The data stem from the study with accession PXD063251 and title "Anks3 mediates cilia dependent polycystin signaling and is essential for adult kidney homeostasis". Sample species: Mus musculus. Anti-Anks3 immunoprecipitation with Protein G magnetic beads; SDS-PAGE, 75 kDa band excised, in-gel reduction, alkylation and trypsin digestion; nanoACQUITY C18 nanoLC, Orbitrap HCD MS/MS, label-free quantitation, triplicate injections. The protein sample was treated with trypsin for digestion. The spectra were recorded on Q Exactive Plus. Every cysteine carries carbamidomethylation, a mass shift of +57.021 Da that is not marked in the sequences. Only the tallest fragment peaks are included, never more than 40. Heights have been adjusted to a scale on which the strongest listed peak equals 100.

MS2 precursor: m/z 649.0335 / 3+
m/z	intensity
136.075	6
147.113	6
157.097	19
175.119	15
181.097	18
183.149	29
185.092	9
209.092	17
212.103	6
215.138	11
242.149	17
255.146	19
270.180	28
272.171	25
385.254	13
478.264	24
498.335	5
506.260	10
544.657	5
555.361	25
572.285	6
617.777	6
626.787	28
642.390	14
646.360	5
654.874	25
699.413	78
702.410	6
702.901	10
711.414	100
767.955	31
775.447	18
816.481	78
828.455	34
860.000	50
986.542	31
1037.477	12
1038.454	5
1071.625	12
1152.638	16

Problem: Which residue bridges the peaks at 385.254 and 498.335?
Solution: The peaks are 113.081 apart, matching leucine or isoleucine (L/I) with residue mass 113.084.

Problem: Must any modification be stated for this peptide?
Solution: The answer is no.

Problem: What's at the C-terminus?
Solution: Arginine (R).

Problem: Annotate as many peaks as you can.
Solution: 175.119 y1+ +R, 272.171 y2+ +P, 385.254 y3+ +L, 498.335 y4+ +L, 555.361 y5+ +G, 642.390 y6+ +S, 699.413 y7+ +G, 828.455 y8+ +E, 1152.638 y11+ +PNL, 654.874 y12++ +R, 711.414 y13++ +L, 767.955 y14++ +I, 816.481 y15++ +P, 544.657 y15+++, 860.000 y16++ +S, 255.146 y2-NH3+, 646.360 y12-NH3++, 702.410 y13-H2O++, 702.901 y13-NH3++, 209.092 b2-H2O+, 506.260 b5-H2O+, 775.447 b7-H2O+, 986.542 b9-H2O+, 157.097 internal PS-CO, 185.092 internal PS, 212.103 internal PN

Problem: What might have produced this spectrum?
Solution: EPSPILRPNLEGSGLLPR - 99%